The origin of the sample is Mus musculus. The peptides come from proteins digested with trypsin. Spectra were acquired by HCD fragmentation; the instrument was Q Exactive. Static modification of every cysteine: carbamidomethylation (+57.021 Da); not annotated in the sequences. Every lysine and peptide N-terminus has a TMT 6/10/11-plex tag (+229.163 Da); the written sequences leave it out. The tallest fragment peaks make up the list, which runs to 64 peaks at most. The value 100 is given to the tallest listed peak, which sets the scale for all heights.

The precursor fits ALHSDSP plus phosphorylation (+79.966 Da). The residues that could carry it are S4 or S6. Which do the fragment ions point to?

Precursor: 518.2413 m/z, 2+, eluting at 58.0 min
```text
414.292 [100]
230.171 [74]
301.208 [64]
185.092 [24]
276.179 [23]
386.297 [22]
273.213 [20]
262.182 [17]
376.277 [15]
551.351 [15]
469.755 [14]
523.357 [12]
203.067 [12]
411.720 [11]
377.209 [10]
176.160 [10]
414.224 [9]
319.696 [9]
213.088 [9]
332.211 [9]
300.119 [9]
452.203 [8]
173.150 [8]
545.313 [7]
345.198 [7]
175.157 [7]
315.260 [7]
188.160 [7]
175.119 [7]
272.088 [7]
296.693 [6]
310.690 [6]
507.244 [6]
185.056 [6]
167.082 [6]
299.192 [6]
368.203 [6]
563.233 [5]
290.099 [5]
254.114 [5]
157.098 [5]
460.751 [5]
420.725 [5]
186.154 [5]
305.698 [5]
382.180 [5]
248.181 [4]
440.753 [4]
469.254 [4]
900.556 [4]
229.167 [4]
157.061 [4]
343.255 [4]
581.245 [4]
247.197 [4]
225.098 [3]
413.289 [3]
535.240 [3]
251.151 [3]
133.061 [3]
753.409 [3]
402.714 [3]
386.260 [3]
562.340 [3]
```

So it is S6: ALHSDS(ph)P. The site that agrees with b4++ at 319.696, b5++ at 377.209 and b5 at 753.409 is S6 and not S4.

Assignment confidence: very high
Fragment assignments: 301.208 b1, 414.292 b2, 551.351 b3, 319.696 b4++, 753.409 b5, 377.209 b5++, 185.092 y2-H3PO4, 300.119 y3-H3PO4, 310.690 b4-H2O++, 368.203 b5-H2O++, 411.720 b6-H3PO4++, 273.213 a1, 386.297 a2, 523.357 a3, 469.254 precursor-H3PO4++, 185.056 int. SD-H2O, 203.067 int. SD, 225.098 int. HS, 251.151 int. LH, 230.171 whole tag